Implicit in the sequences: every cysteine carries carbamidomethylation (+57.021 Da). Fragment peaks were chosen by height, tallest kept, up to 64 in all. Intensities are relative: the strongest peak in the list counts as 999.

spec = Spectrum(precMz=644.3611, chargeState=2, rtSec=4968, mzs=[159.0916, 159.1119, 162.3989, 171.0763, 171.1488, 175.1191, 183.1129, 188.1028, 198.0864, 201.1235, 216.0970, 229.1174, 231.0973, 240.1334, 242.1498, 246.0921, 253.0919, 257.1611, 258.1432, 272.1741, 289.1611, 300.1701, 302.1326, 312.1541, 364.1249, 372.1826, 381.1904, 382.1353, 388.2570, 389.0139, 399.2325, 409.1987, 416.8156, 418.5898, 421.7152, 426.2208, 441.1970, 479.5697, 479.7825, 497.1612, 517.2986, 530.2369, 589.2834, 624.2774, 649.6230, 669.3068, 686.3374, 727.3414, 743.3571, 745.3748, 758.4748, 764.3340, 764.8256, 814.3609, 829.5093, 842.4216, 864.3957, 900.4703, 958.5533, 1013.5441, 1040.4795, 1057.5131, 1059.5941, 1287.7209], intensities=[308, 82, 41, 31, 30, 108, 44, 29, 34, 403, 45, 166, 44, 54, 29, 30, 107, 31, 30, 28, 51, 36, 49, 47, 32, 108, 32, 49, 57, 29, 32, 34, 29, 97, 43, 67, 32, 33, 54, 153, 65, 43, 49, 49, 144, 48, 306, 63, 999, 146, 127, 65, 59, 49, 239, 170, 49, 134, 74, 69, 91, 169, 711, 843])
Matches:
#1 DITEALKEIQK 99%
Molecular formula: C56H98N14O20; Intensity explained: 31%; Backbone bonds with an ion: 7 of 10; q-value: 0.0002; Protein match: Bifunctional epoxide hydrolase 2 (LOC113117731, A0A6P6RB79); Position in protein: 203-213; Precursor neutral mass: 1286.708 Da; Residues whose order the peaks leave open: D1-I2, L6-K7, Q10-K11
Explained peaks: 388.26 is y3 | 517.30 is y4 | 758.47 is y6 | 829.51 is y7 | 958.55 is y8 | 479.78 is y8^2 | 1059.59 is y9 | 229.12 is b2 | 530.24 is b5 | 900.47 is b8 | 1013.54 is b9 | 257.16 is y2-18 | 258.14 is y2-17 | 312.15 is b3-18 | 441.20 is b4-18 | 201.12 is a2 | 302.13 is internal TEA

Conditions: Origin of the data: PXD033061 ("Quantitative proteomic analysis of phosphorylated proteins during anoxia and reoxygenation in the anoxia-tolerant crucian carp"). Taxon: Carassius carassius. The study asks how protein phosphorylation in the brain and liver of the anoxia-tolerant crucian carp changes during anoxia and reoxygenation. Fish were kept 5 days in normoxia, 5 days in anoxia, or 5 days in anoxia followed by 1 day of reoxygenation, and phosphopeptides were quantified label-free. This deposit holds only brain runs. Sample details: material: brain; extract: phosphopeptides (TiO2 enrichment). Digest: trypsin. MS/MS acquired on Q Exactive.